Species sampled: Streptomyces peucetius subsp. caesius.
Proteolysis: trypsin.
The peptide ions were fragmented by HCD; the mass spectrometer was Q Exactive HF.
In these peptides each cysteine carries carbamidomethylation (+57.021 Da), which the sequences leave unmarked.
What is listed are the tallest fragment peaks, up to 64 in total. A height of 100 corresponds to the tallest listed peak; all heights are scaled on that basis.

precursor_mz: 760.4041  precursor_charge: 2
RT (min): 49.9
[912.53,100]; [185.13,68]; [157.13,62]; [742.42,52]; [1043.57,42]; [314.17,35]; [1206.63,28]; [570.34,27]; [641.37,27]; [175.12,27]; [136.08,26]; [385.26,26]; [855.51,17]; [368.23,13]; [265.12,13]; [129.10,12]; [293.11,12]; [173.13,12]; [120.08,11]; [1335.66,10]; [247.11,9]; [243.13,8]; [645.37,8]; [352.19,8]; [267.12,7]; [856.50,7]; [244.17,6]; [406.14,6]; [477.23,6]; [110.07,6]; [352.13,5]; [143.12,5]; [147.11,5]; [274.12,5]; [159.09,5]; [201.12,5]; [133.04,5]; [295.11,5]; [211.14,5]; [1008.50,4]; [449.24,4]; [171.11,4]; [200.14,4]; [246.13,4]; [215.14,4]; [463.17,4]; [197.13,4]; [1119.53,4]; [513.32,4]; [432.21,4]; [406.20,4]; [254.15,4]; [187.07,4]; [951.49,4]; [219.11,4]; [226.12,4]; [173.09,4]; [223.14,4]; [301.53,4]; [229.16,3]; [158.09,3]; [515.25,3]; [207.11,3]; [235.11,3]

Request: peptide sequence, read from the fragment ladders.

The precursor at m/z 760.4041 with charge 2+ has a neutral mass of 1518.794 Da.

y ions in order from the C-terminus, measured from water plus a proton (19.018):
y1 175.12: +156.10 = R
y3 385.26: +210.14 = possibly L/I + P (order not shown)
y4 513.32: +128.06 = Q
y5 570.34: +57.02 = G
y6 641.37: +71.03 = A
y7 742.42: +101.05 = T
y8 855.51: +113.09 = L/I
y9 912.53: +57.02 = G
y10 1043.57: +131.04 = M
y11 1206.63: +163.06 = Y
y12 1335.66: +129.03 = E
Subtracting the last y ion from MH+: 184.14 = possibly A + L/I (order not shown)

b ladder, starting at 1.007 for a proton, read from the N-terminus:
b2 185.13: +184.12 = possibly A + L/I (order not shown)
b3 314.17: +129.04 = E
b4 477.23: +163.06 = Y

These steps get as far as {184.12}EYMGLTAGQ{210.14}R, leaving the gaps open. L = Leu or Ile.

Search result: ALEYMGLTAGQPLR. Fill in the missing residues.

AL accounts for the 184.12 gap (calc. 184.121).
PL accounts for the 210.14 gap (calc. 210.137).
The peptide's calculated mass is 1518.786 Da.

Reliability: high, 99%
Annotated peaks:
y9 912.53
b2 185.13
a2 157.13
y7 742.42
y10 1043.57
b3 314.17
y11 1206.63
y5 570.34
y6 641.37
y1 175.12
imm(Y) 136.08
y3 385.26
y8 855.51
y3-NH3 368.23
internal EY-CO 265.12
internal EY 293.11
y12 1335.66
internal LE 243.13
internal YM-CO 267.12
b4 477.23
internal YMG 352.13
internal GL-CO 143.12
internal YM 295.11
internal PL 211.14
a4 449.24
internal GL 171.11
internal LT 215.14
internal LT-H2O 197.13
y4 513.32
internal QP 226.12
internal TA 173.09
y1-NH3 158.09